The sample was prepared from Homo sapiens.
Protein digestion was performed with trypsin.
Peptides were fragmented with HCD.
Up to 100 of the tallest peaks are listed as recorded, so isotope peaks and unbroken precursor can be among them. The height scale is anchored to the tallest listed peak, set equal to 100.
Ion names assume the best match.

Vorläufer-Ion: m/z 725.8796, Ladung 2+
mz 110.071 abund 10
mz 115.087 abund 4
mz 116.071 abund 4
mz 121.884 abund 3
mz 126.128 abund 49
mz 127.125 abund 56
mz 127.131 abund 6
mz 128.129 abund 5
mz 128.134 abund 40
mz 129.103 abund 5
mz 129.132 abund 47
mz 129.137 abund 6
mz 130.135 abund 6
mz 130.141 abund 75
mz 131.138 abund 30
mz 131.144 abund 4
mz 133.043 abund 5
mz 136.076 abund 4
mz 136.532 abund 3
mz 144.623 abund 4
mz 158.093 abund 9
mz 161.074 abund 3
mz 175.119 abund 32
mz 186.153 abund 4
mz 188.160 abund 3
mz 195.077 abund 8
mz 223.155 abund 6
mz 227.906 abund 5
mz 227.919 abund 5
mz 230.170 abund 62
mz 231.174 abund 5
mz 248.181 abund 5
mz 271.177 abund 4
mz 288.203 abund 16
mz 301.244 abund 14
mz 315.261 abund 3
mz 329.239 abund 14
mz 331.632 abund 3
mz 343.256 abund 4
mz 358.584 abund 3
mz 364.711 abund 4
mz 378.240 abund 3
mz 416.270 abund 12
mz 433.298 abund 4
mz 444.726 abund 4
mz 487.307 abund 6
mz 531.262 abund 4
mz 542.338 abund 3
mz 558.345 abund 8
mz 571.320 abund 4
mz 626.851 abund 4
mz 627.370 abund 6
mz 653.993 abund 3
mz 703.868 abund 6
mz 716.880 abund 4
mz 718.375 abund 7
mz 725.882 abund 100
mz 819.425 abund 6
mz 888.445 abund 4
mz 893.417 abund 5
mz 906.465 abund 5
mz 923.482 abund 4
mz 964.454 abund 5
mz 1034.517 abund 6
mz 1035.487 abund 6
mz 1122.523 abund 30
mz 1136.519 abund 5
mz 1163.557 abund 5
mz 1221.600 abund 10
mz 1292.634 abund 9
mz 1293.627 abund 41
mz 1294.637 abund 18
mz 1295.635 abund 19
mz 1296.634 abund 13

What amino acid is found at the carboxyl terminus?
Arginine, i.e. R.

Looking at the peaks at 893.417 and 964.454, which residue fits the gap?
With a residue mass of 71.037, alanine (A) matches the gap of 71.037.

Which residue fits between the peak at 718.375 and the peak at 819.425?
The spacing of 101.050 matches threonine (T), whose residue mass is 101.048.

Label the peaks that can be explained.
y(1)+ +R 175.119; y(2)+ +L 288.203; y(7)+ 893.417; y(8)+ +A 964.454; y(9)+ +A 1035.487; y(10)+ +S 1122.523; b(1)+ +(tmt)-V 329.239; b(2)+ +S 416.270; b(3)+ +A 487.307; b(4)+ +A 558.345; b(5)+ +C(cam) 718.375; b(6)+ +T 819.425; b(8)+ +SQ 1034.517; b(9)+ +E 1163.557; y(1)-NH3+ 158.093; y(2)-NH3+ 271.177; b(7)-H2O+ 888.445; a(1)+ 301.244; p-H2O++ 716.880; p++ 725.882; imm(C(cam)) 133.043; intact tag 230.170; reporter 126.128; reporter 127.125; reporter 127.131; reporter 128.129; reporter 128.134; reporter 129.132; reporter 129.137; reporter 130.135; reporter 130.141; reporter 131.138; reporter 131.144; intact tag iso1 231.174

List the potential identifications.
(tmt)-VSAAC(cam)TSQELR (prob. 0.99)

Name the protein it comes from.
RNA-binding protein 14 (RBM14, Q96PK6), residues 86 to 96.

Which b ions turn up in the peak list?
b1, b2, b3, b4, b5, b6, b8 and b9.